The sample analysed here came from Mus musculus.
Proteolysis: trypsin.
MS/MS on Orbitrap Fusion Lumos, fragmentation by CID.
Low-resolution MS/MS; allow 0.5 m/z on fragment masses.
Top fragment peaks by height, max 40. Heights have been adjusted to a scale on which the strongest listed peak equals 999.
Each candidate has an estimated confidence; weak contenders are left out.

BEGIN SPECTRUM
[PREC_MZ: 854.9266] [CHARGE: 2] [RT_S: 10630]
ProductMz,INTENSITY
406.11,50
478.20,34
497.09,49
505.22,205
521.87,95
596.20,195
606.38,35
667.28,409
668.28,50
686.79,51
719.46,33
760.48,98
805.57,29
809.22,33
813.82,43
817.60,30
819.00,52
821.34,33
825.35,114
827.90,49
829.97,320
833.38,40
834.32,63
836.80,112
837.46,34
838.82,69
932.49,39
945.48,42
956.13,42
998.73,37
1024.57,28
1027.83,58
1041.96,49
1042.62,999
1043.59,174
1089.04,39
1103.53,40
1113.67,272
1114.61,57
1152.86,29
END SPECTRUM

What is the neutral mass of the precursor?
The neutral mass is 1707.839 Da, from (m/z − 1.00728) × 2.

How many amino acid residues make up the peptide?
Its length is 12 residues.

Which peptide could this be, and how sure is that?
[Acetyl]-M[Oxidation]FC[Carbamidomethyl]VAPPELETK[TMT6plex]
Conf.: very strong

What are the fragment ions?
b3 (497.09); y7^2 (521.87); b4 (596.20); y3 (606.38); b5 (667.28); b5 M+1 (668.28); y4 (719.46); y11^2 (760.48); a7 (833.38); y6 (945.48); y7-H2O (1024.57); y7 (1042.62); y7 M+1 (1043.59); b9 (1103.53); y8 (1113.67); y8 M+1 (1114.61)

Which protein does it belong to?
Phosphoribosyl pyrophosphate synthase-associated protein 2 (Prpsap2, Q8R574), residues 1 to 12.

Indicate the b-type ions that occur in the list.
b3, b4, b5 and b9.

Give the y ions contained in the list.
y3, y4, y6, y7, y8 and y11.

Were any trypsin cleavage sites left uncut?
Zero.